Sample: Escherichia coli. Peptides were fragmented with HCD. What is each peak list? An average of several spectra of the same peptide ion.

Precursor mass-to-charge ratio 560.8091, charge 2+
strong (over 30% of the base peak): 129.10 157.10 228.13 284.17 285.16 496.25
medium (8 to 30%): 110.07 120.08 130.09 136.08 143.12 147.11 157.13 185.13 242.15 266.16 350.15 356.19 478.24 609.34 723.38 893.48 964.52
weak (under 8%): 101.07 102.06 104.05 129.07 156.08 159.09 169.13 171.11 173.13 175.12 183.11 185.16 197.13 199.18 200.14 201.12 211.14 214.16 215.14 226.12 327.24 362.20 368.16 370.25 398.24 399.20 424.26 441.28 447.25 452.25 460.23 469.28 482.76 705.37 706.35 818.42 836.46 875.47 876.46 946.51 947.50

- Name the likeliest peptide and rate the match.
  (carb)-IAGINIPDHK (0.99)

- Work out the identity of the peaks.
  147.11 (y1) | 284.17 (y2) | 399.20 (y3) | 496.25 (y4) | 609.34 (y5) | 723.38 (y6) | 362.20 (y6++) | 836.46 (y7) | 893.48 (y8) | 447.25 (y8++) | 964.52 (y9) | 482.76 (y9++) | 157.10 (b1) | 228.13 (b2) | 285.16 (b3) | 398.24 (b4) | 130.09 (y1-NH3) | 266.16 (y2-H2O) | 478.24 (y4-H2O) | 706.35 (y6-NH3) | 875.47 (y8-H2O) | 876.46 (y8-NH3) | 946.51 (y9-H2O) | 947.50 (y9-NH3) | 129.10 (a1) | 200.14 (a2) | 370.25 (a4) | 101.07 (int. AG-CO) | 129.07 (int. AG) | 143.12 (int. GI-CO) | 171.11 (int. GI) | 211.14 (int. IP) | 242.15 (int. AGI) | 350.15 (int. PDH) | 356.19 (int. AGIN) | 110.07 (Imm-H)

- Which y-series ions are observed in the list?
  y1, y2, y3, y4, y5, y6, y7, y8 and y9.

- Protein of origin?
  Small ribosomal subunit protein uS13 (rpsM, P0A7S9), residues 4 to 13.

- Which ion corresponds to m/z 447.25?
  The identity of the m/z 447.25 peak is y8++: the last 8 residues (GINIPDHK), charge 2+.